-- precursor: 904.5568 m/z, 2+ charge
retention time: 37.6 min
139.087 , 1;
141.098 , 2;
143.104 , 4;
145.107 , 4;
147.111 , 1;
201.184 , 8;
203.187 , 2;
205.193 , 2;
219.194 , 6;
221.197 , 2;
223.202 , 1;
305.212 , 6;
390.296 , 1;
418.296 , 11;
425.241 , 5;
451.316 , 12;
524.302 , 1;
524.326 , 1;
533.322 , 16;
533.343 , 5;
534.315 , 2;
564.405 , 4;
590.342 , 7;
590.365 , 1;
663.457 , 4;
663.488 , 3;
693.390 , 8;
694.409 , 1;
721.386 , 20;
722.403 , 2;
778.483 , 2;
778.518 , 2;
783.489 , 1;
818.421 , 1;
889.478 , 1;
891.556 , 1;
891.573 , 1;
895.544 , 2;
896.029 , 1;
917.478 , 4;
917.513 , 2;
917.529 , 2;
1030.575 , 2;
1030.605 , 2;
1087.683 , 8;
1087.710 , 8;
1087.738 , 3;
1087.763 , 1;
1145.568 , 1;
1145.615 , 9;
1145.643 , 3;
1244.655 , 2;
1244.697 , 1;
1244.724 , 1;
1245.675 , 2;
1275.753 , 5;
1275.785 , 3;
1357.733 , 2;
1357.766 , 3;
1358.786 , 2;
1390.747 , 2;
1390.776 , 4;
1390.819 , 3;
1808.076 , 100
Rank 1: [iTRAQ8plex]-IDGMPVIDVIK[iTRAQ8plex]
Probability: 99%
Mods: an iTRAQ 8-plex tag on the N-terminus and an iTRAQ 8-plex tag on K11; Formula: C68[13C]14H142N18[15N]2O22S; Calculated monoisotopic mass: 1807.0739 Da; Matched intensity: 70%; Cleavages seen: 9 of 10; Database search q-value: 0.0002; Residues whose order the peaks leave open: P5-V6
Matched peaks: 305.21: intact tag, 390.30: a1, 418.30: b1, 425.24: internal PVID, 451.32: y1, 533.32: b2, 564.41: y2, 590.34: b3, 693.39: a4, 721.39: b4, 778.48: y4, 891.57: y5, 895.54: prec-H2O++, 896.03: prec-NH3++, 917.51: b6, 1030.61: b7, 1087.71: y7, 1145.62: b8, 1244.70: b9, 1275.75: y9, 1357.77: b10, 1390.78: y10, 1808.08: prec

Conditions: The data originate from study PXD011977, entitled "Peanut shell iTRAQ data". Species sampled: Arachis hypogaea. Sample details: run type: fraction series; material: shell; extract: high-pH reversed-phase peptide fraction; itraq channels: mixed treatment conditions. Protease for the digest: trypsin. Instrument = TripleTOF 5600.